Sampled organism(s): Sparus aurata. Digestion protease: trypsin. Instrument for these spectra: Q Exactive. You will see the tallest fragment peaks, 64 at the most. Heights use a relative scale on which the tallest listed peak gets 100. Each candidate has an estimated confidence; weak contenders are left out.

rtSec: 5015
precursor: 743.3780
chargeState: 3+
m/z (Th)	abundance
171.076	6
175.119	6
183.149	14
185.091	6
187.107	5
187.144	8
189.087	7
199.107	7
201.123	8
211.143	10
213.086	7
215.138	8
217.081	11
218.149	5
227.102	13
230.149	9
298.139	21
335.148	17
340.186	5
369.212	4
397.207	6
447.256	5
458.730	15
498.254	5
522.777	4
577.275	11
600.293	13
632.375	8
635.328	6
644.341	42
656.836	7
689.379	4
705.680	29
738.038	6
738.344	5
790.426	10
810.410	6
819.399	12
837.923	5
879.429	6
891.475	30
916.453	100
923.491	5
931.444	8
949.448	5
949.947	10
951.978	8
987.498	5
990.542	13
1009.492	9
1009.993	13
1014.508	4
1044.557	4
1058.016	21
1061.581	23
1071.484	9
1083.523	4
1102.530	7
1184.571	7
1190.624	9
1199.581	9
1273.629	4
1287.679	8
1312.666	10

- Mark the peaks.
  916.453 is y7; 705.680 is y17 3+; 1058.016 is y17 2+; 335.148 is y2; 458.730 is y7 2+; 183.149 is a2; 1009.993 is y16 2+ isotope; 819.399 is y6; 577.275 is y4; 1312.666 is b11; 211.143 is b2; 1009.492 is y16 2+; 951.978 is y15 2+; 656.836 is b11 2+; 1184.571 is b10; 175.119 is y1; 837.923 is y13 2+; 340.186 is internal-PLE; 923.491 is b8; 1044.557 is y8; 1083.523 is b9; 522.777 is y8 2+

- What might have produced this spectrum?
  IPDLDRNVC[Carbamidomethyl]TKPLEIEC[Carbamidomethyl]R - firm